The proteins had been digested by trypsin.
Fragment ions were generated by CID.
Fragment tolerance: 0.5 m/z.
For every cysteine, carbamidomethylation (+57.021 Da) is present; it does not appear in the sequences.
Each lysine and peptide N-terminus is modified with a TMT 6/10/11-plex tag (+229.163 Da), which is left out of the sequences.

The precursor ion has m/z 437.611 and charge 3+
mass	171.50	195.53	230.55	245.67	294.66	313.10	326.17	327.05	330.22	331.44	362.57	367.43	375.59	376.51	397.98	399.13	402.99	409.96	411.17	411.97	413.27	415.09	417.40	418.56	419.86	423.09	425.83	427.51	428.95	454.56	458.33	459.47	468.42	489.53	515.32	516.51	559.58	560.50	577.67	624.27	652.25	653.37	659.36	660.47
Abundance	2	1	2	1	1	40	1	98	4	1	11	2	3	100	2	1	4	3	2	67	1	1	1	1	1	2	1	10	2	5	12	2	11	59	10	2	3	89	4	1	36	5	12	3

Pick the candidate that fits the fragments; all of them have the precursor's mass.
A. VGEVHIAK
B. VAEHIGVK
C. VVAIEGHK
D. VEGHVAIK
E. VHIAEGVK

VEGHVAIK (D).

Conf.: high
Fragment ions: 327.05 (b(4)++), 330.22 (y(4)++), 376.51 (b(5)++ or y(1)), 402.99 (b(6)-H2O++), 411.97 (b(6)++), 427.51 (y(6)++), 458.33 (b(2)), 459.47 (b(2) M+1), 468.42 (b(7)++), 489.53 (y(2)), 515.32 (b(3)), 516.51 (b(3) M+1), 560.50 (y(3)), 652.25 (b(4)), 653.37 (b(4) M+1), 659.36 (y(4)), 660.47 (y(4) M+1)